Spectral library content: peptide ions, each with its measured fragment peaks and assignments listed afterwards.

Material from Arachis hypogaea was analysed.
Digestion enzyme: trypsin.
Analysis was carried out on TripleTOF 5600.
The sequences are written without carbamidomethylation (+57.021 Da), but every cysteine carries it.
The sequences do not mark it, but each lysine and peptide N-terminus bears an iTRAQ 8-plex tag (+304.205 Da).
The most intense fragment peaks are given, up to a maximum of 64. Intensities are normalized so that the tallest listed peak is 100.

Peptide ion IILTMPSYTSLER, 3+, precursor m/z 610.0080
104.049	5	?
110.068	12	?
136.072	19	?
139.082	7	?
141.092	9	?
143.094	7	?
143.104	8	?
145.102	7	?
147.106	9	?
157.093	14	?
158.084	6	?
159.085	7	?
159.101	5	?
161.106	7	?
167.077	9	?
171.074	6	?
173.127	5	?
175.116	25	y1
185.090	12	?
191.103	8	?
197.125	6	?
201.184	9	?
203.181	5	?
207.108	5	?
219.192	9	?
223.104	9	?
304.156	12	y2
304.228	7	?
305.201	14	?
305.216	14	?
330.150	7	internal TMP
334.142	9	?
390.299	18	a1
417.298	10	?
418.289	100	b1
418.307	51	?
451.309	7	?
503.385	6	a2
504.260	6	?
504.284	9	y4
508.346	6	?
530.390	5	?
531.379	61	b2
532.364	5	?
533.320	11	?
605.319	11	y5
605.343	9	?
618.374	9	?
644.447	16	?
644.476	9	b3
646.419	6	?
727.494	21	b4-18
727.534	14	?
731.459	7	?
745.515	8	b4
768.397	12	y6
855.413	12	y7
855.438	21	?
934.450	7	y8-18
952.451	30	?
952.482	52	y8
952.510	23	?
1029.534	6	?
1083.534	7	y9
Posterior probability: 99%

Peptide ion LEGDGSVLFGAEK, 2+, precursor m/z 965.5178
141.092	2	?
143.100	3	?
145.098	2	?
147.109	3	?
165.114	2	?
166.097	2	?
183.128	3	?
201.180	6	?
203.182	2	?
205.192	2	?
215.116	2	?
219.192	8	?
221.196	2	?
223.203	2	?
259.095	3	?
287.198	3	?
305.202	3	?
305.219	3	?
369.207	2	?
373.208	3	?
373.223	3	?
418.290	8	b1
434.256	2	?
451.314	9	y1
507.200	2	?
519.336	2	a2
533.312	2	?
547.332	5	b2
580.369	2	y2
604.379	2	?
622.376	2	?
646.409	3	?
651.390	2	y3
708.403	3	y4
708.439	2	?
717.453	3	?
719.375	12	b4
719.403	9	?
773.474	3	?
776.395	2	b5
776.424	2	?
833.503	3	?
855.483	2	y5
863.448	3	b6
879.450	2	?
962.495	2	b7
962.539	2	?
963.522	3	?
968.586	2	y6
987.589	4	?
1075.612	3	b8
1095.605	2	?
1126.575	2	?
1185.594	2	?
1211.687	4	y9
1211.727	2	?
1211.745	2	?
1222.668	2	b9
1279.700	3	b10
1326.710	2	y10
1350.676	2	?
1383.754	3	y11
1479.745	3	b12
1930.067	100	precursor
Posterior probability: 99%